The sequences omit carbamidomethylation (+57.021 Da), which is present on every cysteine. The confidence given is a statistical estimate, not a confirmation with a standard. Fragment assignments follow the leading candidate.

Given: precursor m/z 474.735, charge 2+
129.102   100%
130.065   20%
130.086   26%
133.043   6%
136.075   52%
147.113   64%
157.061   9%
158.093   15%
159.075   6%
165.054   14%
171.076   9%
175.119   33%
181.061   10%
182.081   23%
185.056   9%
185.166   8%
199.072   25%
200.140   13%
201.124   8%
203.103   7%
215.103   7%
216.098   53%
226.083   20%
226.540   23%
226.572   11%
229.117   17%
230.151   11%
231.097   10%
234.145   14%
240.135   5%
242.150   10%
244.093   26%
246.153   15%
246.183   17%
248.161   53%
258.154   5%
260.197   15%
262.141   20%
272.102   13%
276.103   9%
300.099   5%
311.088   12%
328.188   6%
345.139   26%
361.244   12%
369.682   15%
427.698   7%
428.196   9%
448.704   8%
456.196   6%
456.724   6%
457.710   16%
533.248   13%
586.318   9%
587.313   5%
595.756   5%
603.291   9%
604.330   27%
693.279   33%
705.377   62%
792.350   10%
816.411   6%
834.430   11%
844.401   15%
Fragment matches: 129.102 -> y1-H2O, 147.113 -> y1, 705.377 -> y6, 248.161 -> y2, 216.098 -> a2, 604.330 -> y5, 345.139 -> b3, 244.093 -> b2, 130.086 -> y1-NH3, 226.083 -> b2-H2O, 361.244 -> y3, 230.151 -> y2-H2O, 586.318 -> y5-H2O, 816.411 -> y7-H2O
Likeliest peptide: NETENITK 0.99
Intensity explained: 43%
Cleavages seen: 5 of 7
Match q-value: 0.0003

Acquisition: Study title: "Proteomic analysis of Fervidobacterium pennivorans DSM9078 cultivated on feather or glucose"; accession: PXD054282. Species of origin: Fervidobacterium pennivorans DSM 9078. Experimental condition: strain: DSM 9078; genome: CP003260. Enzyme used for proteolysis: trypsin. Spectra were acquired on Orbitrap Exploris 480.